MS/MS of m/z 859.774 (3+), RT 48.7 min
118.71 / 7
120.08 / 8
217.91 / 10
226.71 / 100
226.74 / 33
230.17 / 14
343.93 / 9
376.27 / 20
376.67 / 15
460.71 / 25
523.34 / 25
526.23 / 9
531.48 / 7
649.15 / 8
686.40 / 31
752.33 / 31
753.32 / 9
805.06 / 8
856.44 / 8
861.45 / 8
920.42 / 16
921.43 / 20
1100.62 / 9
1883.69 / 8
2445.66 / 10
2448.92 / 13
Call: (tmt)-QM(ox)SC(cam)PAMAQLLSNTLYFK(tmt) 0.90
Chemical formula: C108[13C]8H187N25[15N]2O32S3 | Share of listed intensity explained: 34% | Cleavages seen: 5 of 17 | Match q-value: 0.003 | Order taken from the database: Q1-C4, P5-A6, M7-L15
Fragment ions: 686.40 = y3+ | 752.33 = b4+ | 523.34 = y2+ | 376.27 = y1+ | 920.42 = b6+ | 230.17 = cleaved tag | 753.32 = b4+ isotope | 120.08 = imm F

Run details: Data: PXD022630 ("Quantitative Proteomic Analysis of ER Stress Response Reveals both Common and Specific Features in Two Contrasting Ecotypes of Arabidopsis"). Sample source (organism): Arabidopsis thaliana. Enzyme used for proteolysis: trypsin. Acquisition: HCD on Q Exactive.